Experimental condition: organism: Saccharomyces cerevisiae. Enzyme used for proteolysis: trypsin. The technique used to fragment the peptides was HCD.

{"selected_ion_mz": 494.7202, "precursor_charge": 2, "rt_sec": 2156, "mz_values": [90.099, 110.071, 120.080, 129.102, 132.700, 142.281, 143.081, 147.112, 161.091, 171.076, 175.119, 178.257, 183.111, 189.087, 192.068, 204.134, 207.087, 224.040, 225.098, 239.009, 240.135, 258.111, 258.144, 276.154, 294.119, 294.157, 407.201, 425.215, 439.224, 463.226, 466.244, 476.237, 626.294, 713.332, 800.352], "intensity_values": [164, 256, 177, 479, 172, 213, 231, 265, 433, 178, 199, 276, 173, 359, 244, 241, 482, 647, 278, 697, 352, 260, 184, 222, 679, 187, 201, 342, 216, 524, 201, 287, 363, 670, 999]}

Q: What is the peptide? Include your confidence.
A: STSSYSSGGR
ID confidence: 99%
Competing matches: nothing close

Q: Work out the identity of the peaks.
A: 800.352: y8+; 713.332: y7+; 463.226: y5+; 161.091: a2+; 626.294: y6+; 189.087: b2+; 258.111: b3-H2O+; 175.119: y1+; 171.076: b2-H2O+

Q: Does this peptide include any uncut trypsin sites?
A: No missed cleavages.

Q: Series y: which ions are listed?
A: y1, y5, y6, y7 and y8.

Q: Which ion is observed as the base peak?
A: Ion: y8+. m/z: 800.352. Corresponds to the last 8 residues (SSYSSGGR), charge 1+.